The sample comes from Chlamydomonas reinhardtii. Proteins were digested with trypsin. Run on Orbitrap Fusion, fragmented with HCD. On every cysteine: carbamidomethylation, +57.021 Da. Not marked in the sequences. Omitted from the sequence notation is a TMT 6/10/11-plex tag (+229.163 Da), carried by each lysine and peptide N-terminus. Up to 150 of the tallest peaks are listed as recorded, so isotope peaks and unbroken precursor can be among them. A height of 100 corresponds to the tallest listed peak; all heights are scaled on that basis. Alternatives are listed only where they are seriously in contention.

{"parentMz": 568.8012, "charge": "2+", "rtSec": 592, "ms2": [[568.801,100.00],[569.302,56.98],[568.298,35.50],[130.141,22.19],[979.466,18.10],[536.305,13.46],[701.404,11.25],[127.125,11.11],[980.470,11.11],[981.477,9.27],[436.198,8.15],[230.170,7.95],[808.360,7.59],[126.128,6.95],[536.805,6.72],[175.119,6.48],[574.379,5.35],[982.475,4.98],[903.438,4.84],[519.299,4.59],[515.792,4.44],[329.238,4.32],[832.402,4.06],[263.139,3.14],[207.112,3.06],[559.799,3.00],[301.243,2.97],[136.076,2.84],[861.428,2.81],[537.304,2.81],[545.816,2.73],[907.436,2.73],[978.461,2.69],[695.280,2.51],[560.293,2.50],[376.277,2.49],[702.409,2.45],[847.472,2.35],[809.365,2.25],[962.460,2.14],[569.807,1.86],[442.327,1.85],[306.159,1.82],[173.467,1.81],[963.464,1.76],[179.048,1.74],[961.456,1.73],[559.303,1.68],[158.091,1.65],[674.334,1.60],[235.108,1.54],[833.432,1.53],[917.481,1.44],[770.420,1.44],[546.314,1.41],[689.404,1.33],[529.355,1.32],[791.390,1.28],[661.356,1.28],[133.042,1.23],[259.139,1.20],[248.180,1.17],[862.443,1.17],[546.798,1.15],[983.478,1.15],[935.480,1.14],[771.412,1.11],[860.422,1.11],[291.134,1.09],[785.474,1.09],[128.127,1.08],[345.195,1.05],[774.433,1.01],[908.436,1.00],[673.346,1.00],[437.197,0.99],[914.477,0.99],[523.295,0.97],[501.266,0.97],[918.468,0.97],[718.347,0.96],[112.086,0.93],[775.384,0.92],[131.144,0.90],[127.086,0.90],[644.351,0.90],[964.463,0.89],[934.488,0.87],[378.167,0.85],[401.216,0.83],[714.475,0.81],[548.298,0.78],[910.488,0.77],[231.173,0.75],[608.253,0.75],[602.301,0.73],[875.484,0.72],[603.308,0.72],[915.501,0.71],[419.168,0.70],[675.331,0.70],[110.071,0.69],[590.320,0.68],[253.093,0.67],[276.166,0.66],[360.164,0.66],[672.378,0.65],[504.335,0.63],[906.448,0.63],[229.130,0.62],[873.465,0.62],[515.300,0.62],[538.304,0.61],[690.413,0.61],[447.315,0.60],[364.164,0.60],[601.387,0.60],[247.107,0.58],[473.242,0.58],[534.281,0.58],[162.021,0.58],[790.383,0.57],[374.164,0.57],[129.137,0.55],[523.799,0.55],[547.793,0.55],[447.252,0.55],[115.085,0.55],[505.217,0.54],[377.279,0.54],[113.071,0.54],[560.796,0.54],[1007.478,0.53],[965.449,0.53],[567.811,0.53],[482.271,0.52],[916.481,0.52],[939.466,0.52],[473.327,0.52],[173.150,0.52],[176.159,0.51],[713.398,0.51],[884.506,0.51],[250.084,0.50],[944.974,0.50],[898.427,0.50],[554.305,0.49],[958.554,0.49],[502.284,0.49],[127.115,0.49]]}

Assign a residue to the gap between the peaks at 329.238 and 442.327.
With a residue mass of 113.084, leucine or isoleucine (L/I) matches the gap of 113.089.

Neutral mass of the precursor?
1135.588 Da, the result of (m/z minus 1.00728) times 2.

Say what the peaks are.
175.119: y1 +R, 276.166: y2 +T, 436.198: y3 +C, 608.253: y5 +GD, 695.280: y6 +S, 808.360: y7 +L, 329.238: b1 +V, 442.327: b2 +L, 529.355: b3 +S, 701.404: b5 +GD, 861.428: b6 +C, 158.091: y1-NH3, 259.139: y2-NH3, 419.168: y3-NH3, 301.243: a1, 559.799: parent-H2O²⁺, 560.293: parent-NH3²⁺, 568.801: parent²⁺, 112.086: imm R-NH3, 133.042: imm C(cam), 230.170: intact tag, 126.128: reporter ion, 127.125: reporter ion, 128.127: reporter ion, 129.137: reporter ion, 130.141: reporter ion, 131.144: reporter ion, 231.173: intact tag isotope, 437.197: y3 isotope, 560.796: parent-NH3²⁺ isotope, 569.302: parent²⁺ isotope, 569.807: parent²⁺ 2nd isotope, 702.409: b5 isotope, 809.365: y7 isotope

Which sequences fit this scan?
VLSGDCTR
How sure: very likely
Close rivals: n/a

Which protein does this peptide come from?
Uncharacterized protein (CHLRE_18g750047v5, A0A2K3CNK7), residues 1794 to 1801 (not unique: other genes encoding it, 1).

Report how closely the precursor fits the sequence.
The computed m/z is 568.8002; the error is therefore +1.8 ppm.